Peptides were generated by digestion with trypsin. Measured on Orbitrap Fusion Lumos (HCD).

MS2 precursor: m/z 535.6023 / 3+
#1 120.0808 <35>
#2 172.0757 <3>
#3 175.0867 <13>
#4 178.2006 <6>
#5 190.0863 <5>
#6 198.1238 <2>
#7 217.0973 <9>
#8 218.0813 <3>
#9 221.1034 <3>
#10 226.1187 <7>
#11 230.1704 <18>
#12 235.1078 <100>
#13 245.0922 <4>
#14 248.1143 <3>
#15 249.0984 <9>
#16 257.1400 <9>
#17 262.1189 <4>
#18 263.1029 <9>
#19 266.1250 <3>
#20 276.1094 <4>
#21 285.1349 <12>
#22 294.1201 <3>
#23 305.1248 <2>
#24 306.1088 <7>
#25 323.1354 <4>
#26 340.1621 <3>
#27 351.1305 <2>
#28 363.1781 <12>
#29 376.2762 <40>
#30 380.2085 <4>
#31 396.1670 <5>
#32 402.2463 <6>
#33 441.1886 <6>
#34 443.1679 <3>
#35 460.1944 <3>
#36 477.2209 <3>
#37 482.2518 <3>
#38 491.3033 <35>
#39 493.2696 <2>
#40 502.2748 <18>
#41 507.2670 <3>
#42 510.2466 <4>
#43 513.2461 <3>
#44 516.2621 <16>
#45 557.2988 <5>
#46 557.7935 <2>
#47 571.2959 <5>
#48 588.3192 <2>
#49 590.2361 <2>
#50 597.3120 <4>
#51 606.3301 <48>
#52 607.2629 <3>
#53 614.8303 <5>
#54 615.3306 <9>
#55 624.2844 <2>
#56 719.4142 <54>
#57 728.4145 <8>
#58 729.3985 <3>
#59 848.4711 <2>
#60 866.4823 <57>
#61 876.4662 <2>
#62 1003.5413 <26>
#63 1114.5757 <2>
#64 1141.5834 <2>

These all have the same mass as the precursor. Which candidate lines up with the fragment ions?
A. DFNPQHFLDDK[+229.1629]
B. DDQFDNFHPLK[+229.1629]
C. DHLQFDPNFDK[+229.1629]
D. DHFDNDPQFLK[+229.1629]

The answer is A.

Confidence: 0.99
Fragment annotation:
m/z 235.11: a2+
m/z 866.48: y5+
m/z 719.41: y4+
m/z 606.33: y3+
m/z 376.28: y1+
m/z 120.08: imm(F)
m/z 491.30: y2+
m/z 1003.54: y6+
m/z 502.27: y6++
m/z 230.17: whole tag
m/z 285.13: internal HF
m/z 363.18: internal PQH
m/z 257.14: internal HF-CO
m/z 263.10: b2+
m/z 226.12: internal PQ
m/z 614.83: y8++
m/z 557.30: y7-H2O++
m/z 510.25: internal PQHF
m/z 262.12: internal FN
m/z 245.09: b2-H2O+
m/z 513.25: internal HFLD
m/z 340.16: internal NPQ
m/z 477.22: internal NPQH
m/z 266.13: internal QH
m/z 848.47: y5-H2O+
m/z 493.27: y6-H2O++
m/z 588.32: y3-H2O+
m/z 1114.58: y7-NH3+
m/z 557.79: y7-NH3++
m/z 198.12: internal PQ-CO